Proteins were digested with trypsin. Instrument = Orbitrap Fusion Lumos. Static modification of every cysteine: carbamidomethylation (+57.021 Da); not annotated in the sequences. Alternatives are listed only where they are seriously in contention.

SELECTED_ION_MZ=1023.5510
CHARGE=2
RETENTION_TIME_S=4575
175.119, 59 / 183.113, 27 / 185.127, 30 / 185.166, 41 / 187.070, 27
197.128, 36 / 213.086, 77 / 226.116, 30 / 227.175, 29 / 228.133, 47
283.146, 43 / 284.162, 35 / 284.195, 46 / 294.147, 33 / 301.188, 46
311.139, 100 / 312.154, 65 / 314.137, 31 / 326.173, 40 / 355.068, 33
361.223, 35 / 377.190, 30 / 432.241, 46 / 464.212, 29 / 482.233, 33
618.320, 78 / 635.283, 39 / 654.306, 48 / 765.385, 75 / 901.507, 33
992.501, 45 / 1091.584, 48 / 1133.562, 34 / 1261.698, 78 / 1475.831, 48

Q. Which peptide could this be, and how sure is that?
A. DPVTSATLGIVQVFWGLDK (confidence 99%)

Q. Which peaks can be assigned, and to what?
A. y5 = 618.320; y11 = 1261.698; b2 = 213.086; y6 = 765.385; b3 = 312.154; y9 = 1091.584; b7-H2O = 654.306; y13 = 1475.831; internal-VQ = 228.133; y4 = 432.241; internal-LGI = 284.195; y8 = 992.501; internal-PV = 197.128; a3 = 284.162; b3-H2O = 294.147; b5-H2O = 482.233

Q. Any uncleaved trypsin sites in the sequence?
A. The peptide contains none.

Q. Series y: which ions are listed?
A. y4, y5, y6, y8, y9, y11 and y13.